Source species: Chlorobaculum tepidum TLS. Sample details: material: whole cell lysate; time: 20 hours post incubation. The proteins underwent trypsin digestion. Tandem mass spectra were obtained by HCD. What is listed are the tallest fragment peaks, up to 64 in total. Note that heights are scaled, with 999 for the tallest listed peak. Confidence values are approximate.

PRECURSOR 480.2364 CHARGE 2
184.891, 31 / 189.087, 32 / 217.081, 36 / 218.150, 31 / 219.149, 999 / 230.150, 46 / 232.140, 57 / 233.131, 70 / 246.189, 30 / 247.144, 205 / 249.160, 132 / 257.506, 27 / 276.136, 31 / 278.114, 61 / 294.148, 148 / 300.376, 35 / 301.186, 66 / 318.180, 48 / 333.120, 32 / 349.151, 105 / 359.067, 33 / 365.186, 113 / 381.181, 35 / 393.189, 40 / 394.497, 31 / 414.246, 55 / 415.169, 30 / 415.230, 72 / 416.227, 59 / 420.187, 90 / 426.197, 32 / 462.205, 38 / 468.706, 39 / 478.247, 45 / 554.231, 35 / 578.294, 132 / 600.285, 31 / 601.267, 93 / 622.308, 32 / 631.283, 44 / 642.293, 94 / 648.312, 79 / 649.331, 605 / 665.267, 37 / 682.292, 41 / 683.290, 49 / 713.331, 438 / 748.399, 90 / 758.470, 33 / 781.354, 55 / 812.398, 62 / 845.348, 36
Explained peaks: a2 = 219.149 | y2-CH4SO = 230.150 | b2 = 247.144 | y2-H2O = 276.136 | internal YN = 278.114 | y2 = 294.148 | y3-CH4SO = 301.186 | b3 = 318.180 | internal AYN = 349.151 | y3 = 365.186 | y4-CH4SO = 415.230 | internal AYNA = 420.187 | y4-NH3 = 462.205 | y5-CH4SO = 578.294 | y5 = 642.293 | b6-H2O = 648.312 | y6-CH4SO = 649.331 | y6 = 713.331 | y7-CH4SO = 748.399 | y7 = 812.398
Matches:
1. FVAYNAM(+15.99)K, 99%
Elemental formula: C44H66N10O12S
Calculated monoisotopic mass: 958.4582 Da
Mass error: +0.0 ppm
Bond coverage: 5 of 7
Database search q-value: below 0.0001
Species: Chlorobaculum tepidum
Observed mass: 958.458 Da